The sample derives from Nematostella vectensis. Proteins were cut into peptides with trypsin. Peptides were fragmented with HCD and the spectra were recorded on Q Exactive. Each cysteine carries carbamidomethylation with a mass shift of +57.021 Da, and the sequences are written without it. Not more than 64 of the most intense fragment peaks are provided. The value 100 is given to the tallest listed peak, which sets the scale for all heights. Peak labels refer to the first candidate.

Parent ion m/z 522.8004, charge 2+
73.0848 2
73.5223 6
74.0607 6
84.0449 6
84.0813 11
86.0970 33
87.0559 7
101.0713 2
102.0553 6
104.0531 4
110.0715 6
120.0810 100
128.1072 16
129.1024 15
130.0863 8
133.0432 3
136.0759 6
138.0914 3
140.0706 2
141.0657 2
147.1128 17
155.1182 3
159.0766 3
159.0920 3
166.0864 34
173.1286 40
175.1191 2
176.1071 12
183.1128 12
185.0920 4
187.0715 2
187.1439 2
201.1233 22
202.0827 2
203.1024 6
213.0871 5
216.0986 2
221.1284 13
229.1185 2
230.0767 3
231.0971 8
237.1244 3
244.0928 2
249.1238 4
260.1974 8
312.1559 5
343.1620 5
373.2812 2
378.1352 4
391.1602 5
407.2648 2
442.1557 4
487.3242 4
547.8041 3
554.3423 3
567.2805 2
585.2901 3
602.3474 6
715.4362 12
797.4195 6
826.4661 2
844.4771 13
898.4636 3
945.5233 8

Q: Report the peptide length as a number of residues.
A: The peptide is 9 residues long.

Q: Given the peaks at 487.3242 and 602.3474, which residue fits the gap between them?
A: Subtraction gives 115.0232, which matches the residue mass of aspartate (D) (115.0269).

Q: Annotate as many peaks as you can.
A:
  147.1128 y(1) +K
  260.1974 y(2) +L
  373.2812 y(3) +L
  487.3242 y(4) +N
  602.3474 y(5) +D
  715.4362 y(6) +L
  844.4771 y(7) +E
  945.5233 y(8) +T
  201.1233 b(2) +VT
  129.1024 y(1)-H2O
  130.0863 y(1)-NH3
  826.4661 y(7)-H2O
  183.1128 b(2)-H2O
  312.1559 b(3)-H2O
  173.1286 a(2)
  343.1620 internal LDN
  74.0607 immonium T
  84.0449 immonium E-H2O
  84.0813 immonium K-NH3
  86.0970 immonium L/I
  87.0559 immonium N
  102.0553 immonium E

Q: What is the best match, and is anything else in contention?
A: VTELDNLLK
Confidence: very strong, 99%

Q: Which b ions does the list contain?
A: b2.

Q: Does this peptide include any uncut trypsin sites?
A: No missed sites.

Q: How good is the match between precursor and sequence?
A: 0.0 ppm, based on a calculated m/z of 522.8004.

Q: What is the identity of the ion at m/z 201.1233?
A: m/z 201.1233 is labelled b(2), which refers to the first 2 residues (VT), charge 1+.